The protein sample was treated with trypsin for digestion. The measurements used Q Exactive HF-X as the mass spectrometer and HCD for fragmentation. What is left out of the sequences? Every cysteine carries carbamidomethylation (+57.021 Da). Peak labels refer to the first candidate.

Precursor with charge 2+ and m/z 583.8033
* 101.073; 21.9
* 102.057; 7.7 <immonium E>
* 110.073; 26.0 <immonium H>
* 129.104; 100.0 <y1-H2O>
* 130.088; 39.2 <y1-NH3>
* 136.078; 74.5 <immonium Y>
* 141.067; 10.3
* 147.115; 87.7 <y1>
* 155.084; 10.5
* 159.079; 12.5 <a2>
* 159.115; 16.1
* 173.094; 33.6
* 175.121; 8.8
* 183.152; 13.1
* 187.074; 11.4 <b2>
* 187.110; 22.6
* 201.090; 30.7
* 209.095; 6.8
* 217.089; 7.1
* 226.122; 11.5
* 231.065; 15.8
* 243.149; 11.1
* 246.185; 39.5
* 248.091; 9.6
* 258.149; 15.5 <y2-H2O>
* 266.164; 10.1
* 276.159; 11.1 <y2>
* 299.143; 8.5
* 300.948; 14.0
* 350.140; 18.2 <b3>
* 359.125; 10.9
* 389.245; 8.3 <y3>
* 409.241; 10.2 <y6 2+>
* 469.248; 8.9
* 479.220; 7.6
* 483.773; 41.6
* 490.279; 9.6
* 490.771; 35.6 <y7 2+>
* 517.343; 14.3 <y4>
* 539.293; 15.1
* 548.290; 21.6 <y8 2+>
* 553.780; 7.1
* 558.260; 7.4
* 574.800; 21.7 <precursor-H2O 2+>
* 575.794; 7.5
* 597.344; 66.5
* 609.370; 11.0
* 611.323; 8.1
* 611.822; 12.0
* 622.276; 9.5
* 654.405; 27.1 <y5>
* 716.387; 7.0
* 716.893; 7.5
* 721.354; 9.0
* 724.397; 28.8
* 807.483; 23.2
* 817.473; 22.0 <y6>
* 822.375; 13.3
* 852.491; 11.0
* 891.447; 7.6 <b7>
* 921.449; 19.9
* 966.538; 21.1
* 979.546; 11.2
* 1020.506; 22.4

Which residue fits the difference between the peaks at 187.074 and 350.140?
The spacing of 163.066 matches tyrosine (Y), whose residue mass is 163.063.

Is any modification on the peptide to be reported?
No, none.

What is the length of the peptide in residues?
Residue count: 9.

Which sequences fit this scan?
#1 ADYYHKLEK - confident, 99%

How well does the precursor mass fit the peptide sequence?
Error in ppm: +13.1 (calculated m/z 583.7957).